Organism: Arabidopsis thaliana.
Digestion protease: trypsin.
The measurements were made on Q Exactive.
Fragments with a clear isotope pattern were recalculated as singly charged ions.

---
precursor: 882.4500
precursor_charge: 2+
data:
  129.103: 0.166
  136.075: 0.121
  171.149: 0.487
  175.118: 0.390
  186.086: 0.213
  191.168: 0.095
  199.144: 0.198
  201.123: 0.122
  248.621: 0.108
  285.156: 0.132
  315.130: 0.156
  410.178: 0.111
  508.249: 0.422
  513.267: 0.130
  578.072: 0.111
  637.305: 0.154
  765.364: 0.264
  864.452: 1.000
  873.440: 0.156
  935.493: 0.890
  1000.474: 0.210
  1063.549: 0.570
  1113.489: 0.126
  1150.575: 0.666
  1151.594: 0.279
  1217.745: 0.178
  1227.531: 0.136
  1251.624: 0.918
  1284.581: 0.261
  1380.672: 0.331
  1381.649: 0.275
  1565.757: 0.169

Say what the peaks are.
175.118 (y1); 508.249 (y4); 864.452 (y8); 935.493 (y9); 1063.549 (y10); 1150.575 (y11); 1251.624 (y12); 1380.672 (y13); 1565.757 (y15); 199.144 (b2); 513.267 (b5); 171.149 (a2); 873.440 (p-H2O^2); 186.086 (int. GQ); 201.123 (int. SL); 285.156 (int. VGQ); 315.130 (int. GQE)

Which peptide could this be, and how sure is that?
VVGQETSQAGSLVAFDR
Match probability: 0.99

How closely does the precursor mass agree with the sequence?
The error is +0.3 ppm relative to the theoretical m/z of 882.4498.

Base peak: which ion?
m/z 864.452 represents y8, namely the last 8 residues (GSLVAFDR), charge 1+.

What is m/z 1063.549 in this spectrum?
At m/z 1063.549: y10, corresponding to the last 10 residues (QAGSLVAFDR), charge 1+.

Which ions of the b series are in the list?
b2 and b5.